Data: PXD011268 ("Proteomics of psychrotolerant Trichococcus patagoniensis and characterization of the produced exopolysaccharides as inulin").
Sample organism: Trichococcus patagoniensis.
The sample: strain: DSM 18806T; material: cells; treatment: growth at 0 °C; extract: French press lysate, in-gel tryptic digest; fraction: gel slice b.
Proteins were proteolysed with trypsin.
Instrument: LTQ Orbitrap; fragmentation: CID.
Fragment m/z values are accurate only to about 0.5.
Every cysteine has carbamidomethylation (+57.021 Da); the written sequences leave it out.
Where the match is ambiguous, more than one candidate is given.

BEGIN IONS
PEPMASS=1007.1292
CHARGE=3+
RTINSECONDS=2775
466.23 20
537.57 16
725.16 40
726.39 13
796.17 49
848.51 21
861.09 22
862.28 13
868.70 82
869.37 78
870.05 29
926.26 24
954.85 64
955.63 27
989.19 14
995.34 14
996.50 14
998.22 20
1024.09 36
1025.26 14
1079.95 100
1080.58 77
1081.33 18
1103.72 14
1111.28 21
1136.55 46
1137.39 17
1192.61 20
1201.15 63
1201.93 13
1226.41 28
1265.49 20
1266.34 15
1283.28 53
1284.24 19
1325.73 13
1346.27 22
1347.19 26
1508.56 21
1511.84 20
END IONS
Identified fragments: 1079.95 (y20++); 868.70 (y16++); 954.85 (y18++); 1201.15 (y22++); 1283.28 (b11+); 796.17 (y8+); 1136.55 (y21++); 725.16 (y7+); 1024.09 (b8+); 1226.41 (y12+); 926.26 (y17++); 861.09 (b7+); 1346.27 (b24++ or y24++); 1508.56 (b13+); 1111.28 (b9+); 1265.49 (y23++ or b11-H2O+); 998.22 (y19++); 466.23 (y4+); 1284.24 (b11+ iso1); 996.50 (y10+); 1025.26 (b8+ iso1); 862.28 (b7+ iso1)
Best match: TPEYQELYSGDPQWVTESIAGMAHD[-18.0106]GR (confidence 80%)
Precursor neutral mass: 3018.366 Da